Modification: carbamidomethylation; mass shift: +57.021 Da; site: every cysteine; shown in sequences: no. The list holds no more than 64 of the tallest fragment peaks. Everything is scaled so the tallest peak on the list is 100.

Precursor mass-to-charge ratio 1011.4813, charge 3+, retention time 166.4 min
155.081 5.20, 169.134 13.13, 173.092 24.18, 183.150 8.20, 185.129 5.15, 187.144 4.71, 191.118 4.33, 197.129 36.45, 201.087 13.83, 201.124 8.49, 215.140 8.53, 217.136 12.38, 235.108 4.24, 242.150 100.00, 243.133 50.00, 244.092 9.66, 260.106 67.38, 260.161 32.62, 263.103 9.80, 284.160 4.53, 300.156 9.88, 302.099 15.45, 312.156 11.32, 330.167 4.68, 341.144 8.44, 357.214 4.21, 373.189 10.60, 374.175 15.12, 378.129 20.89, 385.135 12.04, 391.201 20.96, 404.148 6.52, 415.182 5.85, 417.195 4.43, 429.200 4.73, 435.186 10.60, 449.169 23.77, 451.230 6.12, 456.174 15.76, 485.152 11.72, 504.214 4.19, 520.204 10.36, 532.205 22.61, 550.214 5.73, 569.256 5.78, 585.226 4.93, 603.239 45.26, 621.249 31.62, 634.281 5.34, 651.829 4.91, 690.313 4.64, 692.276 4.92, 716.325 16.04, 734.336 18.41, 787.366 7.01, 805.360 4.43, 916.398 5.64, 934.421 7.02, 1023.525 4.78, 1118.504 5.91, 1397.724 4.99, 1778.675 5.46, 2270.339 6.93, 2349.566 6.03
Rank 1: TAFDDAIAELDTLNEDSYKDSTLIMQL (prob. 0.90)
Mods: none
Molecular formula: C131H206N30O50S
Calculated monoisotopic mass: 3031.4220 Da
Bonds covered: 8 of 26
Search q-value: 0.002
Precursor neutral mass: 3031.422 Da
Specificity: one end was not made by the enzyme
Order not fixed by the main ion series: T1-A2, F3-D4, A8-E9, L10-I24, Q26-L27
Peak labels:
260.16	y2
391.20	y3
173.09	b2
435.19	b4
550.21	b5
621.25	b6
734.34	b7
934.42	b9
242.15	y2-H2O
243.13	y2-NH3
373.19	y3-H2O
374.18	y3-NH3
155.08	b2-H2O
532.21	b5-H2O
603.24	b6-H2O
716.33	b7-H2O
787.37	b8-H2O
916.40	b9-H2O
300.16	internal-DAI
302.10	internal-DDA
312.16	internal-LDT-H2O
330.17	internal-LDT
378.13	internal-FDD
415.18	internal-DDAI
417.20	internal-DSTL
429.20	internal-AELD
449.17	internal-AFDD

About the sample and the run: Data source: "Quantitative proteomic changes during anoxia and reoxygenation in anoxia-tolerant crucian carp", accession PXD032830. The study asks how the proteome of the anoxia-tolerant crucian carp responds to anoxia and reoxygenation. Brain, heart and liver from fish kept in normoxia, five days of anoxia, or five days of anoxia plus one day of reoxygenation (six fish per group) were analysed by label-free proteomics. Conditions of this sample: organism: Carassius carassius. The enzyme used for digestion was trypsin. The instrument was Q Exactive.